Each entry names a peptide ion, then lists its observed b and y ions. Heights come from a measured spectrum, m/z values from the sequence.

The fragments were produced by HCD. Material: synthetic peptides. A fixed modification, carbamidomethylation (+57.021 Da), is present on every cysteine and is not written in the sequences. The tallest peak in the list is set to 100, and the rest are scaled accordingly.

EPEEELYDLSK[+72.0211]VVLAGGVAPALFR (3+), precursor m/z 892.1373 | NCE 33
175.119 96 y1
227.103 20 b2
356.145 9 b3
444.259 8 y9 2+
485.188 7 b4
603.361 23 y5
674.398 28 y6
727.314 7 b6
773.467 14 y7
802.391 11 b13 2+
830.488 31 y8
887.510 100 y9
890.378 6 b7
958.547 42 y10
1071.631 31 y11
1118.489 23 b9
1170.699 8 y12
1205.521 13 b10

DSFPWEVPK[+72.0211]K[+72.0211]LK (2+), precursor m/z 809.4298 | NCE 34
147.113 5 y1
203.066 4 b2
260.197 3 y2
350.135 2 b3
428.779 1 y6 2+
447.187 2 b4
460.313 13 y3
586.340 1 y8 2+
633.267 1 b5
634.866 17 y9 2+
660.429 5 y4
708.400 2 y10 2+
757.482 100 y5
762.309 1 b6
856.550 32 y6
861.378 1 b7
985.593 38 y7
1171.672 24 y8
1268.725 21 y9

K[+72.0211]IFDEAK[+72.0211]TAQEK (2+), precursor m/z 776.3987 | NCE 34
147.113 55 y1
276.155 28 y2
314.207 58 b2
404.214 28 y3
461.276 11 b3
475.251 42 y4
576.299 59 y5
576.303 59 b4
705.345 8 b5
847.452 39 y7
976.495 32 y8
976.499 32 b7
1091.521 48 y9
1238.590 100 y10
1351.674 15 y11

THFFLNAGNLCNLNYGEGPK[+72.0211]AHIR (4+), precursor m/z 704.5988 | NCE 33
166.105 3 y4 3+
175.119 58 y1
239.114 56 b2
288.203 23 y2
380.692 9 b6 2+
386.182 46 b3
397.238 22 y6 2+
416.211 15 b7 2+
425.262 41 y3
425.748 35 y7 2+
490.270 9 y8 2+
496.299 37 y4
518.780 21 y9 2+
533.251 40 b4
558.285 19 b10 2+
600.312 34 y10 2+
643.320 4 y16 3+
646.335 39 b5
657.333 24 y11 2+
696.415 10 y5
713.875 9 y12 2+
760.378 57 b6
770.897 14 y13 2+
793.468 52 y6
831.415 26 b7
843.397 5 b22 3+
850.489 98 y7
888.436 34 b8
979.532 28 y8
1002.479 54 b9
1036.553 100 y9
1115.563 22 b10
1196.063 4 b21 2+
1199.617 50 y10
1313.660 37 y11
1426.744 7 y12
1540.787 5 y13

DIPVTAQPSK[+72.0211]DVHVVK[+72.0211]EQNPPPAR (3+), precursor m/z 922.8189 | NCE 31
175.119 26 y1
220.634 2 y4 2+
229.118 19 b2
326.171 23 b3
343.209 5 y3
425.239 3 b4
440.262 17 y4
454.733 3 y8 2+
526.287 6 b5
537.314 70 y5
597.324 7 b6
612.809 2 b11 2+
651.357 10 y6
662.343 4 b12 2+
722.389 5 y12 2+
725.383 2 b7
771.923 10 y13 2+
779.416 12 y7
780.407 3 b14 2+
829.436 2 y14 2+
829.941 8 b15 2+
908.458 26 y8
909.468 5 b9
929.495 3 y15 2+
929.999 2 b16 2+
1021.537 100 y17 2+
1058.550 1 b18 2+
1085.566 4 y18 2+
1108.575 26 y9
1109.584 5 b10
1121.085 27 y19 2+
1164.098 4 b20 2+
1171.609 44 y20 2+
1207.643 39 y10
1212.624 1 b21 2+
1221.143 7 y21 2+
1269.669 16 y22 2+
1306.711 13 y11
1323.679 1 b12
1443.770 12 y12
1460.738 1 b13
1542.839 5 y13
1658.875 1 b15
1858.991 1 b16

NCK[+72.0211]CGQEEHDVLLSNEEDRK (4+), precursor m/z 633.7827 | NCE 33
147.113 15 y1
152.111 9 y2 2+
274.145 2 y4 2+
275.081 3 b2
303.214 27 y2
338.667 3 y5 2+
395.688 16 y6 2+
418.241 22 y3
439.204 24 y7 2+
485.579 5 y12 3+
495.746 14 y8 2+
547.283 37 y4
552.288 7 y9 2+
601.822 8 y10 2+
633.301 61 y16 3+
635.228 3 b4
659.336 7 y11 2+
665.743 6 b10 2+
676.326 41 y5
715.277 18 b11 2+
727.865 16 y12 2+
753.350 5 y18 3+
771.819 8 b12 2+
790.369 44 y6
792.387 10 y13 2+
828.361 4 b13 2+
856.908 16 y14 2+
877.401 100 y7
920.937 4 y15 2+
949.448 35 y16 2+
990.485 45 y8
1103.569 24 y9
1193.505 12 b19 2+
1202.638 11 y10
1317.664 12 y11

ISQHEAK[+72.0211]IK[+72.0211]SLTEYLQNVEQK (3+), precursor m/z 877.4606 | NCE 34
147.113 21 y1
201.123 14 b2
275.171 19 y2
404.214 21 y3
433.722 11 b7 2+
466.241 11 b4
490.264 4 b8 2+
503.282 17 y4
590.322 7 b9 2+
595.283 27 b5
617.325 36 y5
633.838 10 b10 2+
666.321 29 b6
740.904 5 b12 2+
745.384 26 y6
858.468 32 y7
866.437 100 b7
979.521 80 b8
1021.531 36 y8
1150.574 26 y9
1151.600 12 y18 2+
1179.637 27 b9
1251.622 37 y10
1266.669 8 b10
1364.706 9 y11
1451.738 13 y12

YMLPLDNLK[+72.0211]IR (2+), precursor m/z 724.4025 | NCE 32
175.119 22 y1
288.203 7 y2
295.111 75 b2
358.227 2 y5 2+
408.195 4 b3
472.282 1 y7 2+
488.319 17 y3
520.809 36 y8 2+
577.351 6 y9 2+
601.403 8 y4
618.332 2 b5
715.446 17 y5
733.359 1 b6
830.473 34 y6
943.557 15 y7
960.486 1 b8
1040.610 100 y8
1153.694 16 y9
1284.734 3 y10

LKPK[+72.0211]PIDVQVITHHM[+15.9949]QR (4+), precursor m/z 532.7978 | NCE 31
175.119 100 y1
242.186 7 b2
270.181 10 b4 2+
294.140 1 y4 2+
318.708 3 b5 2+
339.239 1 b3
362.669 3 y5 2+
375.250 1 b6 2+
389.201 2 y9 3+
413.193 5 y6 2+
432.763 6 b7 2+
435.271 1 b11 3+
450.213 10 y3
469.735 12 y7 2+
482.297 1 b8 2+
519.269 30 y8 2+
530.612 2 y13 3+
539.355 4 b4
583.298 8 y9 2+
587.272 7 y4
597.317 1 y14 3+
629.668 10 y15 3+
632.833 2 y10 2+
636.408 1 b5
672.367 1 y16 3+
690.346 5 y11 2+
724.331 3 y5
746.888 1 y12 2+
749.492 1 b6
795.414 5 y13 2+
825.378 7 y6
864.519 9 b7
938.463 3 y7
963.587 1 b8
1037.531 1 y8
1091.646 1 b9

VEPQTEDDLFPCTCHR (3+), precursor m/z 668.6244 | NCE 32
175.119 19 y1
229.118 28 b2
326.171 1 b3
367.147 6 y5 2+
415.673 57 y6 2+
454.230 2 b4
489.208 8 y7 2+
545.750 1 y8 2+
573.256 7 y4
660.777 1 y10 2+
733.287 10 y5
775.822 5 y12 2+
799.347 11 b7
830.340 100 y6
839.851 2 y13 2+
888.377 12 y14 2+
914.374 1 b8
977.408 7 y7
1027.458 3 b9
1090.492 3 y8
1205.519 2 y9
1320.546 2 y10
1449.589 1 y11
1550.636 1 y12

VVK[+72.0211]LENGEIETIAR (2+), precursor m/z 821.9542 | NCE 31
175.119 54 y1
199.144 21 b2
246.156 16 y2
359.240 11 y3
399.260 100 b3
460.288 18 y4
471.251 1 b8 2+
512.344 13 b4
589.330 9 y5
702.414 30 y6
722.886 7 y12 2+
755.430 5 b6
831.457 21 y7
888.479 35 y8
1002.521 49 y9
1131.564 99 y10
1244.648 82 y11
1444.764 30 y12
1543.833 1 y13

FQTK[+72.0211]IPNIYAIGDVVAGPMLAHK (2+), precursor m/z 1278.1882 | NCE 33
276.134 70 b2
284.172 18 y2
355.209 14 y3
377.182 23 b3
468.293 9 y4
577.298 35 b4
654.361 3 y13 2+
690.382 14 b5
696.386 23 y6
753.408 55 y7
824.445 46 y8
901.478 3 b7
923.513 22 y9
933.501 4 y18 2+
1014.562 3 b8
1022.582 30 y10
1137.609 8 y11
1194.630 51 y12
1307.714 20 y13
1378.751 27 y14
1541.814 28 y15
1768.941 4 y17
1865.994 100 y18
1979.078 7 y19

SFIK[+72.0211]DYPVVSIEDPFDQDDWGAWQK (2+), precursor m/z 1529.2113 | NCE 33
147.113 4 y1
235.108 93 b2
275.171 25 y2
348.192 49 b3
461.251 51 y3
532.288 28 y4
548.308 49 b4
589.309 86 y5
663.335 75 b5
746.828 2 y12 2+
775.389 100 y6
783.390 2 b13 2+
804.342 3 y13 2+
826.398 44 b6
890.416 49 y7
905.451 3 b15 2+
923.451 8 b7
1005.442 27 y8
1022.519 15 b8
1121.588 11 b9
1133.501 33 y9
1208.620 3 b10
1248.528 22 y10
1321.704 1 b11
1395.596 6 y11
1492.649 98 y12
1607.676 15 y13
1736.719 12 y14
1849.803 5 y15
1936.835 12 y16

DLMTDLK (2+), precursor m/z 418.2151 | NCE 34
147.113 48 y1
229.118 29 b2
260.197 100 y2
360.159 1 b3
375.224 25 y3
461.206 7 b4
476.271 48 y4
607.312 85 y5
720.396 2 y6